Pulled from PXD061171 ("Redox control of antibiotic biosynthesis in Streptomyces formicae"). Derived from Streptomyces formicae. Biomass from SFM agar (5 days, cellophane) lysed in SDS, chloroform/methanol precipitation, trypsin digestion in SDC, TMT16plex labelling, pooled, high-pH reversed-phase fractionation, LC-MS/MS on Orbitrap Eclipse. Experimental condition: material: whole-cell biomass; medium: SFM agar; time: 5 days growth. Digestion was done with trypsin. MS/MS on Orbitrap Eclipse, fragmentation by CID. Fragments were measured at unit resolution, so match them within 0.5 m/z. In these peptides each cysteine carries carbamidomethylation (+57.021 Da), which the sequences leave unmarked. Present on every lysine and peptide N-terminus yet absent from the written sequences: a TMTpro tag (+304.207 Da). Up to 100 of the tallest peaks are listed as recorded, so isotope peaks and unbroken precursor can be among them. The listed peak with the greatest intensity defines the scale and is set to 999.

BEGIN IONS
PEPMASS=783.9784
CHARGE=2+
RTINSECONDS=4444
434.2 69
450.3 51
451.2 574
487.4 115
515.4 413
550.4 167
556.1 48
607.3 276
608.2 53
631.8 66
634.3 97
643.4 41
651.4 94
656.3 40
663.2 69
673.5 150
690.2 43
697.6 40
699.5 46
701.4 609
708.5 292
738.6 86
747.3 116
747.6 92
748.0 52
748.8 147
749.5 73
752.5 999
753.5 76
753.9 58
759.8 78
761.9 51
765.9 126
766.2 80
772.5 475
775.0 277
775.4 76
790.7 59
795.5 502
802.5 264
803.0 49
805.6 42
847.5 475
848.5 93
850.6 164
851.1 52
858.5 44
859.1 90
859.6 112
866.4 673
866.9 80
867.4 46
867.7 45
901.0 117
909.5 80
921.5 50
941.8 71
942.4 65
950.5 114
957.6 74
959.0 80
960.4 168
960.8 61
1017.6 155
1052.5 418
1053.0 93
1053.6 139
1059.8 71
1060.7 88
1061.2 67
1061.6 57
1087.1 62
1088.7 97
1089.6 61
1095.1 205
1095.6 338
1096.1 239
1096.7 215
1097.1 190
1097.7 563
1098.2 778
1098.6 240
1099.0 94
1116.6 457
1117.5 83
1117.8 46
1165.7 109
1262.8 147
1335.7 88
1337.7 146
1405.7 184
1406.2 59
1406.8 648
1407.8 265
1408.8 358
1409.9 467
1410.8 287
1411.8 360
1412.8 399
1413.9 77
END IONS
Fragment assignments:
m/z 451.2: y1
m/z 550.4: y2
m/z 607.3: y3
m/z 708.5: y4
m/z 795.5: y5
m/z 866.4: y6
m/z 1052.5: y7
m/z 1165.7: y8
m/z 515.4: b2
m/z 701.4: b3
m/z 772.5: b4
m/z 859.6: b5
m/z 960.4: b6
m/z 1017.6: b7
m/z 1116.6: b8
m/z 487.4: a2
m/z 673.5: a3
m/z 1088.7: a8
m/z 775.0: precursor-18(2+)
m/z 608.2: y3 13C
m/z 1117.5: b8 13C
Suggested sequence: PLWASTGVK
Match confidence: 0.99
Mods: only the fixed ones | Calculated monoisotopic mass: 1565.9427 Da | Mass error: -0.3 ppm | Backbone bonds with an ion: 8 of 8 | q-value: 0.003 | From protein: Transaldolase (tal, A0ABY3WP37) | Order not fixed by the main ion series: none